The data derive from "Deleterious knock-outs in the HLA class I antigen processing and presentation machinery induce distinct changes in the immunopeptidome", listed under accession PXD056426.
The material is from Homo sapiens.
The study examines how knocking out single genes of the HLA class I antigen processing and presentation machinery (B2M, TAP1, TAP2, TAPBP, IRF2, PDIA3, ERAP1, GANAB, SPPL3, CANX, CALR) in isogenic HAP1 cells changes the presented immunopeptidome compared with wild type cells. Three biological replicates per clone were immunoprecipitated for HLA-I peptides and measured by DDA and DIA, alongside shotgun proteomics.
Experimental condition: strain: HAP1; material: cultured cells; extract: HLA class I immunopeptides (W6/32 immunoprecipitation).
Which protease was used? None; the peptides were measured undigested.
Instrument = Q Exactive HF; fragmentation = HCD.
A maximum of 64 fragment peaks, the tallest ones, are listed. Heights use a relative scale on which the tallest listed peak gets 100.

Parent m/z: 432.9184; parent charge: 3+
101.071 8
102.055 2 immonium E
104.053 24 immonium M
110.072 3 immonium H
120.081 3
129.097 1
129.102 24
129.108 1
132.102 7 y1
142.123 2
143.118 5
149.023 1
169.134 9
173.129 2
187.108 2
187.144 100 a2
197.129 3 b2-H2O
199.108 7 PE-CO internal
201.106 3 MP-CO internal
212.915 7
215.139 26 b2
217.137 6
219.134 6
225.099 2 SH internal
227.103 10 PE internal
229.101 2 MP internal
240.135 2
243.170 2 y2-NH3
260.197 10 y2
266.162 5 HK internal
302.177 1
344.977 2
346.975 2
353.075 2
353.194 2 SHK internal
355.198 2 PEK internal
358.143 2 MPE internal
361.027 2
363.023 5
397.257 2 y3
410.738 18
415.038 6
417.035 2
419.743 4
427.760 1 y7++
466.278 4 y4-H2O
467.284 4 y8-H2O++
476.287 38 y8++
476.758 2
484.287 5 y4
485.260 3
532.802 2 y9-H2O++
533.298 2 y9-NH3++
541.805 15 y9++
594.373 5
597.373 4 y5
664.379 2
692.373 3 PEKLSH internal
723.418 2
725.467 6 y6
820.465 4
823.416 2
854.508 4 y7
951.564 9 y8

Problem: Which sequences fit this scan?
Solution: TLMPEKLSHKL, near certain

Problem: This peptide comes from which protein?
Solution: Small ribosomal subunit protein uS7m (MRPS7, Q9Y2R9), residues 199 to 209.